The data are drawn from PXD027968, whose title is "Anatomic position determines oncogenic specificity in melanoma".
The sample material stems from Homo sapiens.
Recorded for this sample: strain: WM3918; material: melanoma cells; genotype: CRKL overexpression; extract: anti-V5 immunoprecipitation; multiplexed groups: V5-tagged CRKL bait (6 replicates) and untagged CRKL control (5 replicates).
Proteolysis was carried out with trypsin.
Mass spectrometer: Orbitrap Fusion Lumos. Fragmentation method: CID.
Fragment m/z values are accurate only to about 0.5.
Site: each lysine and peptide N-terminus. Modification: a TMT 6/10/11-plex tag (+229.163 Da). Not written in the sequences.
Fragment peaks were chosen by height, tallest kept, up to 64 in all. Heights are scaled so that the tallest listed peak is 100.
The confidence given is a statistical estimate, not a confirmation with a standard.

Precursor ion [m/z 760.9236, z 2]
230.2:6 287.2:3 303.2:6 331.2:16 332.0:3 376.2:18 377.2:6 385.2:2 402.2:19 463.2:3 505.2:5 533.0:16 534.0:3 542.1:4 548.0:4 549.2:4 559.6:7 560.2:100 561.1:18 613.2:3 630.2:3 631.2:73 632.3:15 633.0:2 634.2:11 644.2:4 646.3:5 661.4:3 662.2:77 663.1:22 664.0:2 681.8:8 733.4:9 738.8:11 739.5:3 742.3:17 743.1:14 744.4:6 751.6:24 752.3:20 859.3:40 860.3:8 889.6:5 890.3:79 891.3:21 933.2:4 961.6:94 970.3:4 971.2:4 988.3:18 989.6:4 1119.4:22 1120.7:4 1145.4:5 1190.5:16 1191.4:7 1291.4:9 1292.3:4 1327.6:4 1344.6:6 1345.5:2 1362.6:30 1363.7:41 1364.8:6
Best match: TAMEVEAPSK, probability 0.99
Calculated mass: 1519.8322 Da
Intensity explained: 77%
Cleavages seen: 8 of 9
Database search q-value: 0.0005
Residues whose order the peaks leave open: V5-E6
Assignments: 303.2: a1, 331.2: b1, 376.2: y1, 377.2: y1 13C, 402.2: b2, 463.2: y2, 505.2: a3, 533.0: b3, 534.0: b3 13C, 542.1: y3-H2O, 560.2: y3, 561.1: y3 13C, 613.2: y4-H2O, 631.2: y4, 632.3: y4 13C, 634.2: a4, 644.2: b4-H2O, 662.2: b4, 663.1: b4 13C, 742.3: y5-H2O, 751.6: parent-H2O²⁺, 859.3: y6, 860.3: y6 13C, 890.3: b6, 891.3: b6 13C, 933.2: a7, 961.6: b7, 970.3: y7-H2O, 988.3: y7, 1119.4: y8, 1145.4: b9, 1190.5: y9, 1191.4: y9 13C